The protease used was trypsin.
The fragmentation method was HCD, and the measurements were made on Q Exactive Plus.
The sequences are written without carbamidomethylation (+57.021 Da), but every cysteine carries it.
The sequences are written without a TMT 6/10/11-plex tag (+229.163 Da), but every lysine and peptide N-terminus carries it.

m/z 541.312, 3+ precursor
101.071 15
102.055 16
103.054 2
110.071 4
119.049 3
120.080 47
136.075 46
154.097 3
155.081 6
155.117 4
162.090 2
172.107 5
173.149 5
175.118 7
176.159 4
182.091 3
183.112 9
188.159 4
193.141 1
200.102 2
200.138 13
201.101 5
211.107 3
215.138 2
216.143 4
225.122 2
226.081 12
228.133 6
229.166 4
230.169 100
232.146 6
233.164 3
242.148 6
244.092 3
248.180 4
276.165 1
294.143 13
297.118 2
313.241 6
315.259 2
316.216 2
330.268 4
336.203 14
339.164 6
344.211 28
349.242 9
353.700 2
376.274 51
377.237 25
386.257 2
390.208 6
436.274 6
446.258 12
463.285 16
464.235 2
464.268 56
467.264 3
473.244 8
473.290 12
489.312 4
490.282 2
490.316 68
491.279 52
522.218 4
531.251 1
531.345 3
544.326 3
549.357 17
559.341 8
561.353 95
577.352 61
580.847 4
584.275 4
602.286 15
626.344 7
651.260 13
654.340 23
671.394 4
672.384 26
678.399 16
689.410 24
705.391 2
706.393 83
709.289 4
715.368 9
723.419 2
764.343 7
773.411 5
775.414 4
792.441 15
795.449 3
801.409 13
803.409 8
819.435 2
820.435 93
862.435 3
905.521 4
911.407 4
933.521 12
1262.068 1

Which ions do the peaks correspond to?
376.274 = y1; 490.316 = y2; 561.353 = y3; 689.410 = y4; 377.237 = b1; 464.268 = b2; 577.352 = b3; 706.393 = b4; 820.435 = b5; 933.521 = b6; 473.290 = y2-NH3; 544.326 = y3-NH3; 672.384 = y4-NH3; 446.258 = b2-H2O; 559.341 = b3-H2O; 803.409 = b5-NH3; 349.242 = a1; 436.274 = a2; 549.357 = a3; 678.399 = a4; 792.441 = a5; 905.521 = a6; 172.107 = QA-CO internal; 200.102 = QA internal; 200.138 = NL-CO internal; 226.081 = EN-H2O internal; 228.133 = NL internal; 242.148 = LQ internal; 244.092 = EN internal; 101.071 = Q immonium; 102.055 = E immonium; 120.080 = F immonium; 230.169 = cleaved tag

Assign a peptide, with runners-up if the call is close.
FSLENLQANK
Match confidence: 0.99
Other contenders: none found

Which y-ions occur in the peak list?
y1, y2, y3 and y4.

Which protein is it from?
E3 ubiquitin-protein ligase TRIM34A (Trim34a, Q99PP6), residues 62 to 71; it is shared, with other genes numbering 1.